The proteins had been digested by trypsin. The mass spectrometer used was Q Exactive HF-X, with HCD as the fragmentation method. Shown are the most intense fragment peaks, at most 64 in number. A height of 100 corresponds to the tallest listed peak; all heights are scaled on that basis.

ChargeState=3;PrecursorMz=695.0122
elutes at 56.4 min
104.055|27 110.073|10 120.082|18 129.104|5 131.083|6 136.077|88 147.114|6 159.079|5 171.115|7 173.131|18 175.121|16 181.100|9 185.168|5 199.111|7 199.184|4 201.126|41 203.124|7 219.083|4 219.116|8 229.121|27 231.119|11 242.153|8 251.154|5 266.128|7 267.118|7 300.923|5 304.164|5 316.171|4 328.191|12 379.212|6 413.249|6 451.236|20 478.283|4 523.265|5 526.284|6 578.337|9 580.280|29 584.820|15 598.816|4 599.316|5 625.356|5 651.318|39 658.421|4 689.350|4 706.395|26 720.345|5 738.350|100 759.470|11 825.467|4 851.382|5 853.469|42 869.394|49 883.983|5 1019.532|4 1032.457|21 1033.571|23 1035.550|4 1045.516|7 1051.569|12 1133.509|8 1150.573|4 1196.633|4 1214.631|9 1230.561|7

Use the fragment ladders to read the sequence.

Taking the precursor at m/z 695.0122 with its charge of 3+, we get a neutral mass of 2082.015 Da.

Beginning at water plus a proton (19.018), read the y ions from the C-terminus:
y1 175.121: +156.103 = R
y2 304.164: +129.043 = E
y3 451.236: +147.072 = F
y4 580.280: +129.044 = E
y5 651.318: +71.038 = A
y6 738.350: +87.032 = S
y7 869.394: +131.044 = M
y8 1032.457: +163.063 = Y
y9 1133.509: +101.052 = T
y10 1230.561: +97.052 = P
How far from the last y ion to MH+? 852.46 = residues not identified by this step

b ladder as read from the N-terminus, with a proton (1.007) as the base:
b2 229.121: +228.114 = possibly D + L/I, or E + V (order not shown)
b3 328.191: +99.070 = V
b5 578.337: +250.146 = possibly H + L/I (order not shown)
b6 706.395: +128.058 = Q
b7 853.469: +147.074 = F
b9 1051.569: +198.100 = possibly P + T (order not shown)
b10 1214.631: +163.062 = Y

So far the sequence reads [gap 228.114]V[gap 250.146]QFPTYMSAEFER, with masses in place of the unread parts.

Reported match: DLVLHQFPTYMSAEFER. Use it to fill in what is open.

Gap 228.114 -> DL (228.111)
Gap 250.146 -> LH (250.143)
Its calculated mass is 2081.988 Da, and the precursor gives 2082.015.

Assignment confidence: firm
Interpreted peaks: 738.350 is y6, 136.077 is imm Y, 869.394 is y7, 853.469 is b7, 201.126 is a2, 651.318 is y5, 580.280 is y4, 104.055 is imm M, 229.121 is b2, 706.395 is b6, 1032.457 is y8, 451.236 is y3, 120.082 is imm F, 175.121 is y1, 1051.569 is b9, 328.191 is b3, 110.073 is imm H, 1214.631 is b10, 578.337 is b5, 181.100 is int. PT-18, 1133.509 is y9, 199.111 is int. PT, 266.128 is int. HQ, 171.115 is int. PT-28, 1230.561 is y10, 526.284 is b9^2, 379.212 is int. LHQ, 131.083 is int. SA-28, 720.345 is y6-18, 599.316 is b10-18^2 13C, 251.154 is int. LH, 159.079 is int. SA, 851.382 is y7-18, 304.164 is y2, 1196.633 is b10-18, 478.283 is int. VLHQ, 825.467 is a7, 598.816 is b10-18^2, 219.083 is int. MS